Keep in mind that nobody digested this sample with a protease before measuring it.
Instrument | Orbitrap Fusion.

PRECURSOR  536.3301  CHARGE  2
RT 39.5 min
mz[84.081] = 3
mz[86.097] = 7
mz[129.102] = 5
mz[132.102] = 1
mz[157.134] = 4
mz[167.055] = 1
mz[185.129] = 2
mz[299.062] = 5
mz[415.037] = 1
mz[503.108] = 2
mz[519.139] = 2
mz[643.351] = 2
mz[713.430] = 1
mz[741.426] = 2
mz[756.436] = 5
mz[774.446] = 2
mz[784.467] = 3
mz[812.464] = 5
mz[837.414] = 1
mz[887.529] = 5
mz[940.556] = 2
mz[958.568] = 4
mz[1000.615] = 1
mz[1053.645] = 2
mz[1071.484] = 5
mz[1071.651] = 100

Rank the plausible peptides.
ALIERGTAKL [confident, 99%]

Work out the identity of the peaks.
[(84.081, "imm K-NH3"), (86.097, "imm L/I"), (132.102, "y1"), (157.134, "a2"), (185.129, "b2"), (713.430, "a7"), (741.426, "b7"), (756.436, "y7-H2O"), (774.446, "y7"), (784.467, "a8"), (812.464, "b8"), (887.529, "y8"), (940.556, "b9"), (1000.615, "y9"), (1071.651, "prec")]

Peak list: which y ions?
y1, y7, y8 and y9.

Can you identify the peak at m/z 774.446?
Assignment for m/z 774.446: y7, i.e. the last 7 residues (ERGTAKL), charge 1+.

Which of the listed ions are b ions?
b2, b7, b8 and b9.